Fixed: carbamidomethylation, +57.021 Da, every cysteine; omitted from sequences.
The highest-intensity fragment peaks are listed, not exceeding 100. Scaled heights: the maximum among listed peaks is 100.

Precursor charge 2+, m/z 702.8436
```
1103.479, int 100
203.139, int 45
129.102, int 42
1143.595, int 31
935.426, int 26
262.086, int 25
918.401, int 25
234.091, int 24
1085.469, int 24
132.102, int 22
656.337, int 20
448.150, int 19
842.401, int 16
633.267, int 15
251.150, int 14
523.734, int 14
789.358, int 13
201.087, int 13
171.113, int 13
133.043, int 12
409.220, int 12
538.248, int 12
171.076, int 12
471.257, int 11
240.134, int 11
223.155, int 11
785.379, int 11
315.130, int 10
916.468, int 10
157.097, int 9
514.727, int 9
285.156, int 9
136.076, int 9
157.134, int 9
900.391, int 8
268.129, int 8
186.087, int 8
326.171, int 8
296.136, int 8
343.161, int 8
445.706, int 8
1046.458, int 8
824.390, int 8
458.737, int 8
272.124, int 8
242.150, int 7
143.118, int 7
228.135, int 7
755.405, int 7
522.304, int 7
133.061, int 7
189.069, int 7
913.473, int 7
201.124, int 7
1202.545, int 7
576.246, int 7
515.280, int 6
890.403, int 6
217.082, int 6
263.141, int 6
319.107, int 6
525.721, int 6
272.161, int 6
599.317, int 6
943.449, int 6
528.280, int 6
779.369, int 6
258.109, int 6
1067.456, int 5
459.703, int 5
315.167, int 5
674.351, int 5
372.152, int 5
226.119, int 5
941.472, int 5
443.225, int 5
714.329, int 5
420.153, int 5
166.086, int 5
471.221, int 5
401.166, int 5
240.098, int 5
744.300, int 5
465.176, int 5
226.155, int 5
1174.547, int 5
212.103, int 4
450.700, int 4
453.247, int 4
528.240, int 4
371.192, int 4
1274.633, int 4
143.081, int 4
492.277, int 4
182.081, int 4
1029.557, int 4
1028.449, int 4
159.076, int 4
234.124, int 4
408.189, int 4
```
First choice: CTGEKGVGEQGVAL
How sure: high, 99%
Mods: only the fixed ones; Monoisotopic mass: 1403.6715 Da; Intensity explained: 56%; Bonds covered: 11 of 13; Protein: Peptidyl-prolyl cis-trans isomerase 1 (cyn-1, P52009); Measured neutral mass: 1403.673 Da
Ions assigned: internal GV-CO (129.102), y1 (132.102), a1 (133.043), internal VA-CO (143.118), internal GV (157.097), internal TG (159.076), internal VA (171.113), internal QG (186.087), y2 (203.139), internal GVA (228.135), a2 (234.091), internal EQ-H2O (240.098), internal EQ (258.109), b2 (262.086), internal QGV (285.156), internal GEQ (315.130), internal GEK (315.167), b3 (319.107), internal GVGE (343.161), internal GEQG (372.152), a4 (420.153), b4 (448.150), b9-H2O++ (450.700), b9++ (459.703), b10-H2O++ (514.727), b10++ (523.734), b5 (576.246), b6 (633.267), b7-H2O (714.329), b8 (789.358), a9 (890.403), b9-H2O (900.391), b9 (918.401), b10-H2O (1028.449), b10 (1046.458), b11-H2O (1085.469), b11 (1103.479), y12 (1143.595), a12 (1174.547), b12 (1202.545)

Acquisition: Sample: Caenorhabditis elegans. Experimental condition: strain: syp-4::ha(ie29); gfp::cosa-1(meIs8); genotype: HA-tagged SYP-4, GFP-tagged COSA-1; material: meiotic nuclei from germline; time: young adult (48 hours after L1); medium: peptone-enriched nematode growth medium with E. coli OP50; treatment: bait: anti-HA antibody (SYP-4::HA); extract: anti-HA immunoprecipitation, in-gel digestion. Digest: chymotrypsin.